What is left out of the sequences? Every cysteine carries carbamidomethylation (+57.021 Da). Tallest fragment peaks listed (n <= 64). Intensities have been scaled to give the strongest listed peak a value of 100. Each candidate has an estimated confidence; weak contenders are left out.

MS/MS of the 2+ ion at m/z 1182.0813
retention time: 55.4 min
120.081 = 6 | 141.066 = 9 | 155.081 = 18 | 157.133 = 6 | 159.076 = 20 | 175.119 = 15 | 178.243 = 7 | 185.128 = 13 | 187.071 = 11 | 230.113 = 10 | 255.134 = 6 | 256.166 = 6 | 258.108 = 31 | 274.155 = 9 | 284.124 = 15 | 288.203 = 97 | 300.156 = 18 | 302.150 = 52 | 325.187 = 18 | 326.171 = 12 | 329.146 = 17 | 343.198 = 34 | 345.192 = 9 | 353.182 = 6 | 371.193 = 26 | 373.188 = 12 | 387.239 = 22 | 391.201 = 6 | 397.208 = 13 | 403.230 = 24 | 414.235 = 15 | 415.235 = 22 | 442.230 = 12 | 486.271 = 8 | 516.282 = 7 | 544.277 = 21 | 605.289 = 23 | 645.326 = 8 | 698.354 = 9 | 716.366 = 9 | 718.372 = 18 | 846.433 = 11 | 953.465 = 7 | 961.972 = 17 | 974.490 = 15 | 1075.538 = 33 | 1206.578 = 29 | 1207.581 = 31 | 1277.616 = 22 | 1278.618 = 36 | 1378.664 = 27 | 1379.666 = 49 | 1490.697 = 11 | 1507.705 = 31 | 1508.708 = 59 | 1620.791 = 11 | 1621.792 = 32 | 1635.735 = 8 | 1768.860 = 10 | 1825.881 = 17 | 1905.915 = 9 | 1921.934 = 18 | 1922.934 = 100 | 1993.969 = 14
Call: AN[+0.9840]AIAPGFIETAMTQQLSDDIR 0.98
PTMs: deamidation on N2
Monoisotopic mass: 2362.1475 Da
Precursor error: +0.2 ppm
Cleavages seen: 17 of 21
Residues the ladder does not order: A1-N2, P6-F8, S18-D19
Peak assignments: 120.081 (Imm-F), 159.076 (a2), 175.119 (y1), 187.071 (b2), 230.113 (a3), 256.166 (internal AIA), 258.108 (b3), 288.203 (y2), 300.156 (internal N[+0.9840]AI), 302.150 (internal PGF), 343.198 (a4), 353.182 (b4-18), 371.193 (b4), 373.188 (internal APGF), 403.230 (y3), 414.235 (a5), 415.235 (internal PGFI), 442.230 (b5), 544.277 (internal PGFIE), 605.289 (y5), 645.326 (internal PGFIET), 718.372 (y6), 846.433 (y7), 974.490 (y8), 1075.538 (y9), 1206.578 (y10), 1207.581 (y10 iso1), 1277.616 (y11), 1378.664 (y12), 1507.705 (y13), 1620.791 (y14), 1921.934 (y17)

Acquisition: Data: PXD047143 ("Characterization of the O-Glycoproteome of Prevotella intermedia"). The sample originates from Prevotella intermedia ATCC 25611 = DSM 20706. Conditions of this sample: strain: ATCC 25611. Proteins were proteolysed with trypsin. Spectra from Orbitrap Fusion Lumos, fragmentation method HCD.